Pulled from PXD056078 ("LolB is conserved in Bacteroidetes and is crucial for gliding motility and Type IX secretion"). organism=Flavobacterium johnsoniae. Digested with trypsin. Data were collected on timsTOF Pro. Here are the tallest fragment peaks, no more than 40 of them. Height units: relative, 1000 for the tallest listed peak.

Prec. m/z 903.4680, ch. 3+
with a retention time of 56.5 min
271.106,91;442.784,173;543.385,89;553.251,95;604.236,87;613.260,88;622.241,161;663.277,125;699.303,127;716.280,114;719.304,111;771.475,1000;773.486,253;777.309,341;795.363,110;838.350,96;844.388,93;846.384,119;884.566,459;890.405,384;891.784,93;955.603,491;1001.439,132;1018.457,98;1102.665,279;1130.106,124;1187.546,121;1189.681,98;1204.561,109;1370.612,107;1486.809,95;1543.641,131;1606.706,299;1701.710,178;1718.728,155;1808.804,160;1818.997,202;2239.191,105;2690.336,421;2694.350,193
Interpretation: YSSNPNNIQSVNSNSFAIPMILGIK (90%)
Calculated monoisotopic mass: 2707.3640 Da
Cleavages seen: 11 of 24
Protein: DUF6089 domain-containing protein (SAMN05444388_101220, A0A1M5G1Z7)
Protein's organism: Flavobacterium johnsoniae
Peak assignments: 442.784: y8^2, 543.385: y5, 663.277: b6, 771.475: y7, 777.309: b7, 884.566: y8, 890.405: b8, 955.603: y9, 1001.439: b9-17, 1018.457: b9, 1102.665: y10, 1187.546: b11-17, 1189.681: y11, 1204.561: b11, 1486.809: y14-18, 1606.706: b15, 1818.997: y17, 2239.191: y21-18